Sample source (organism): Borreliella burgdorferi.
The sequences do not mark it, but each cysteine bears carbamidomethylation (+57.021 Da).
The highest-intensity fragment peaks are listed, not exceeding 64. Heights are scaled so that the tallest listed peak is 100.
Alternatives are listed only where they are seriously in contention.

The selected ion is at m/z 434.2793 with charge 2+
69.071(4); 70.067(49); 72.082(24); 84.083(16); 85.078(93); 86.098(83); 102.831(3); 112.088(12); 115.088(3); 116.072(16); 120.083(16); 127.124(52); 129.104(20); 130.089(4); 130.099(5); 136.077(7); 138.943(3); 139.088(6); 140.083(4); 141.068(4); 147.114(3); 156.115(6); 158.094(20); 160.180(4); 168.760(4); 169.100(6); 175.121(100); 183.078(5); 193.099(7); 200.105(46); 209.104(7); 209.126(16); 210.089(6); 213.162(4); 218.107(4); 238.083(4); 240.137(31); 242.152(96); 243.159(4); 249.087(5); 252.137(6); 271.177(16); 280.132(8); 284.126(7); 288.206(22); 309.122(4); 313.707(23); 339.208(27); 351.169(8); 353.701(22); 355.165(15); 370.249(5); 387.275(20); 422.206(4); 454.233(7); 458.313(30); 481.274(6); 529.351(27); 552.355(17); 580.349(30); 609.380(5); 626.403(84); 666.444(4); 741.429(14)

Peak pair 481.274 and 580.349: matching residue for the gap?
Peak-to-peak difference 99.075; matches valine (V), residue mass 99.068.

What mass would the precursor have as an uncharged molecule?
It comes to 866.544 Da, via (m/z − 1.00728) × 2.

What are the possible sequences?
[+42.0106]-VKGPGVLR (0.99)

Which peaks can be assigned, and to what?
{"70.067": "immonium P", "72.082": "immonium V", "84.083": "immonium K-NH3", "86.098": "immonium L/I", "112.088": "immonium R-NH3", "158.094": "y1-NH3", "175.121": "y1", "271.177": "y5++", "288.206": "y2", "370.249": "y3-NH3", "387.275": "y3", "481.274": "b5", "552.355": "a6", "580.349": "b6"}

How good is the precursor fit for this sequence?
m/z (calc) = 434.2742; error = +11.8 ppm.

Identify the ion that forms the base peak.
The peak at m/z 175.121 is y1: the last residue (R), charge 1+.

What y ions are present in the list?
y1, y2, y3 and y5.

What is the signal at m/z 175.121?
m/z 175.121 is labelled y1, which refers to the last residue (R), charge 1+.